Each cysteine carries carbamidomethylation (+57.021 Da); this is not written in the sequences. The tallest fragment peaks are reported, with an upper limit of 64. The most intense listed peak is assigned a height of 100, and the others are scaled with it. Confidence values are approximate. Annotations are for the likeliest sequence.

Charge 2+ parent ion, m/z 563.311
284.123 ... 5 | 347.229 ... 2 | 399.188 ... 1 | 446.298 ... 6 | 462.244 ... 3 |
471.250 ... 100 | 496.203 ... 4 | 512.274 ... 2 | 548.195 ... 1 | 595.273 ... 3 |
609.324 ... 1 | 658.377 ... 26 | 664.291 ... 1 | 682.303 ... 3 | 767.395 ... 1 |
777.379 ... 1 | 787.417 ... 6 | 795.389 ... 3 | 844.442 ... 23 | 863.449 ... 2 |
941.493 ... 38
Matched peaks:
- 347.229: y3
- 446.298: y4
- 658.377: y6
- 787.417: y7
- 844.442: y8
- 941.493: y9
- 471.250: y9^2
- 462.244: y9-H2O^2
- 284.123: int. PGE
- 399.188: int. PDVS
- 496.203: int. PGEPD
- 512.274: int. PDVSL
- 595.273: int. PGEPDV
First choice: AIPGEPDVSLK - 0.99
Calculated monoisotopic mass: 1124.6077 Da | Bond coverage: 6 of 10 | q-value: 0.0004 | Protein match: Uncharacterized protein (DAPK24_056170, A0AAV5RC26) | Location: 186-196 | Protein's organism: Pichia kluyveri

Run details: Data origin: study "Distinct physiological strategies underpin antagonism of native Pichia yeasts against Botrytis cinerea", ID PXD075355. The study covers Pichia kudriavzevii and Pichia kluyveri. Recorded for this sample: material: cells from culture; treatment: mono-culture. The protease here was trypsin. Acquisition instrument: timsTOF Pro.